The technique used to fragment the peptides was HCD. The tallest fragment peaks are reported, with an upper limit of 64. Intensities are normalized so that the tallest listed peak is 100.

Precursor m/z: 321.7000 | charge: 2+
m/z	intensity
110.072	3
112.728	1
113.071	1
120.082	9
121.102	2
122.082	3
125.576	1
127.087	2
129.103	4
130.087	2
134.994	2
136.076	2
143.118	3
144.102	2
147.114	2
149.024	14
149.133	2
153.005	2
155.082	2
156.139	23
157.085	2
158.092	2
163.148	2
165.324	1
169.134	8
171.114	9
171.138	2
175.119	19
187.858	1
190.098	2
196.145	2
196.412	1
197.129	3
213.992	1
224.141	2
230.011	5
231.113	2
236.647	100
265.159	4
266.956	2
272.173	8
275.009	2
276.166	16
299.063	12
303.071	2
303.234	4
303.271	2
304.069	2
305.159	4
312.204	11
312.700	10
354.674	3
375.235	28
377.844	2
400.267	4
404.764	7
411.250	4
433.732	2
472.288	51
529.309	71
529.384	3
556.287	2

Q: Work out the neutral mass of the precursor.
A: Take the m/z, subtract 1.00728, multiply what remains by 2, and you get 641.385 Da.

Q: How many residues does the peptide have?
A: 6 amino acid residues.

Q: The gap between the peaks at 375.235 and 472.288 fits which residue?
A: A gap of 97.053 fits proline (P), residue mass 97.053.

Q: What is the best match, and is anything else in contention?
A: LGPVTR (98%)

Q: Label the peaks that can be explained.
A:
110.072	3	unknown
112.728	1	unknown
113.071	1	unknown
120.082	9	unknown
121.102	2	unknown
122.082	3	unknown
125.576	1	unknown
127.087	2	internal-GP-CO
129.103	4	unknown
130.087	2	unknown
134.994	2	unknown
136.076	2	unknown
143.118	3	a2
144.102	2	unknown
147.114	2	unknown
149.024	14	unknown
149.133	2	unknown
153.005	2	unknown
155.082	2	internal-GP
156.139	23	unknown
157.085	2	unknown
158.092	2	y1-NH3
163.148	2	unknown
165.324	1	unknown
169.134	8	internal-PV-CO
171.114	9	b2
171.138	2	unknown
175.119	19	y1
187.858	1	unknown
190.098	2	unknown
196.145	2	unknown
196.412	1	unknown
197.129	3	internal-PV
213.992	1	unknown
224.141	2	unknown
230.011	5	unknown
231.113	2	unknown
236.647	100	y4^2
265.159	4	y5^2
266.956	2	unknown
272.173	8	unknown
275.009	2	unknown
276.166	16	y2
299.063	12	unknown
303.071	2	unknown
303.234	4	unknown
303.271	2	unknown
304.069	2	unknown
305.159	4	unknown
312.204	11	unknown
312.700	10	unknown
354.674	3	unknown
375.235	28	y3
377.844	2	unknown
400.267	4	unknown
404.764	7	unknown
411.250	4	unknown
433.732	2	unknown
472.288	51	y4
529.309	71	y5
529.384	3	unknown
556.287	2	unknown

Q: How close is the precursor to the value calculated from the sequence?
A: From the calculated m/z, 321.7003, an error of -1.0 ppm follows.

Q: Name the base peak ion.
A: Peak m/z 236.647 -> y4^2: the last 4 residues (PVTR), charge 2+.

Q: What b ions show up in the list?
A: b2.

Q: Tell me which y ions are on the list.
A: y1, y2, y3, y4 and y5.